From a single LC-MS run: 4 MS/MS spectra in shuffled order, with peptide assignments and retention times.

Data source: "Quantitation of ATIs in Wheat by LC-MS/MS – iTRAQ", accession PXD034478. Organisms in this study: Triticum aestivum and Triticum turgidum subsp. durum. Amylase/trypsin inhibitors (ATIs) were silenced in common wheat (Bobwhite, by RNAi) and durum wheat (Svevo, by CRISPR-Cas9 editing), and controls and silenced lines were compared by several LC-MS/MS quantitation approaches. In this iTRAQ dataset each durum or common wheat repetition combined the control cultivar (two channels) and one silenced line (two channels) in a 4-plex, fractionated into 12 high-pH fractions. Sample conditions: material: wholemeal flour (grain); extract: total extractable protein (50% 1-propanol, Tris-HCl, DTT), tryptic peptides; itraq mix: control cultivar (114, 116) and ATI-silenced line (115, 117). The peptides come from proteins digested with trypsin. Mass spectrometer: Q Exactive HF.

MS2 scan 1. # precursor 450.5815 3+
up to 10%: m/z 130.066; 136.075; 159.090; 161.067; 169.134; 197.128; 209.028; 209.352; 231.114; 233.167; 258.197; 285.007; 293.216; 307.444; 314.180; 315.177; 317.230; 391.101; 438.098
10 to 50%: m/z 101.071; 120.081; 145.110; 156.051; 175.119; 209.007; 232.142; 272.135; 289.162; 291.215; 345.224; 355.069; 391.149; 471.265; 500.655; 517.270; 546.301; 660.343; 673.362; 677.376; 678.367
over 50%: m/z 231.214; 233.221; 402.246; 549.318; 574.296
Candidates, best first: {"[iTRAQ4plex]-SIGN[Deamidated]GVQFLNR": "almost certain, 98%"}
Fragment annotation: 101.07: immonium Q; 120.08: immonium F; 145.11: intact tag; 175.12: y1; 232.14: b1; 272.14: y2-17; 289.16: y2; 317.23: a2; 345.22: b2; 402.25: b3; 517.27: b4; 546.30: a5; 549.32: y4; 574.30: b5; 660.34: y5-17; 673.36: b6; 677.38: y5
Recorded at 40.8 min

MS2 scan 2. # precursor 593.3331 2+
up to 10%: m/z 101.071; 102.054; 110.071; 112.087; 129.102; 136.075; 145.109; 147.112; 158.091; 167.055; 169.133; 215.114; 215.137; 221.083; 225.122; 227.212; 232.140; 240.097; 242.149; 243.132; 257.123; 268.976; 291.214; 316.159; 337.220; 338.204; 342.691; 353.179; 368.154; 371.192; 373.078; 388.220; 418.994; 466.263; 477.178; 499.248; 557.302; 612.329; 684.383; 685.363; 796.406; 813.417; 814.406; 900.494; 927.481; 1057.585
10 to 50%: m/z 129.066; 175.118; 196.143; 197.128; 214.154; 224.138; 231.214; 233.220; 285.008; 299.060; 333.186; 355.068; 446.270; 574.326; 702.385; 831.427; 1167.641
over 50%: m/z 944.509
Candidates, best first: {"QILEQQLTGR": "almost certain, 99%"}
Fragment annotation: 101.07: a1; 102.05: immonium E; 112.09: immonium R-17; 158.09: y1-17; 175.12: y1; 197.13: int LT-18; 214.15: a2; 215.11: y2-17; 215.14: int LT; 224.14: b2-18; 225.12: b2-17; 232.14: y2; 242.15: b2; 243.13: int LE; 257.12: int QQ; 316.16: y3-17; 333.19: y3; 337.22: b3-18; 338.20: b3-17; 342.69: y6-18^2; 353.18: int LEQ-18; 371.19: int LEQ; 446.27: y4; 466.26: b4-18; 499.25: int LEQQ; 557.30: y5-17; 574.33: y5; 612.33: b5; 684.38: y6-18; 685.36: y6-17; 702.39: y6; 813.42: y7-18; 814.41: y7-17; 831.43: y7; 927.48: y8-17; 944.51: y8; 1057.59: y9
Recorded at 26.5 min

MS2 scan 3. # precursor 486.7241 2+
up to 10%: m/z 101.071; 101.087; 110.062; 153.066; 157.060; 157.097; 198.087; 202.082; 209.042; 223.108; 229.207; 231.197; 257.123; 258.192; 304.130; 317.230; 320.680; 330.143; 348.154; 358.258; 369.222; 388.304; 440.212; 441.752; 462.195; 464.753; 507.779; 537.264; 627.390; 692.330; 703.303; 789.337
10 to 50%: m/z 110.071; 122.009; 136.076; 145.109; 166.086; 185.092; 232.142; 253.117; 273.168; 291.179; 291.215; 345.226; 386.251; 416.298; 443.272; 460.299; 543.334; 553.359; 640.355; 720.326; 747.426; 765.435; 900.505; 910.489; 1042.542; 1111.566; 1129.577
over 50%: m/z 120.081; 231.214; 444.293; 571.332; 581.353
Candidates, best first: {"[iTRAQ4plex]-QLGQC[Methylthio]SF": "almost certain, 99%"}
Fragment annotation: 101.07: immonium Q; 120.08: immonium F; 145.11: intact tag; 166.09: y1; 253.12: y2; 273.17: b1; 358.26: a2; 369.22: b2-17; 386.25: b2; 443.27: b3; 543.33: a4; 571.33: b4; 692.33: a5; 703.30: b5-17; 720.33: b5
Recorded at 52.3 min

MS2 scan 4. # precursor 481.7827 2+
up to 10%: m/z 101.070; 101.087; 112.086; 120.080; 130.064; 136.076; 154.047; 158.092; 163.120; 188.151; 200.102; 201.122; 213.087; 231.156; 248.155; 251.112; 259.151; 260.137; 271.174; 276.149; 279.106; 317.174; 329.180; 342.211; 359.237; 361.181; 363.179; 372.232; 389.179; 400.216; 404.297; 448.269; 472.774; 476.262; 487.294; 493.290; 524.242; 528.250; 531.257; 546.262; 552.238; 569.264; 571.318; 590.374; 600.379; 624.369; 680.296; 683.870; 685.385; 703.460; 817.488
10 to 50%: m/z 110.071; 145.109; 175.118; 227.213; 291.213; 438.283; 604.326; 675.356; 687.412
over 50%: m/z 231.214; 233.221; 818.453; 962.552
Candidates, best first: {"[iTRAQ4plex]-MSLQALR": "highly likely, 90%", "[iTRAQ4plex]-MSLGAALR": "less likely, 5%"}
Fragment annotation for the first candidate: 101.07: immonium Q; 112.09: immonium R-17; 145.11: intact tag; 158.09: y1-17; 175.12: y1; 248.16: a1; 271.17: y2-17; 276.15: b1; 342.21: y3-17; 359.24: y3; 363.18: b2; 448.27: a3; 472.77: parent-18^2; 476.26: b3; 487.29: y4; 600.38: y5; 604.33: b4; 675.36: b5; 687.41: y6; 962.55: parent
Recorded at 29.8 min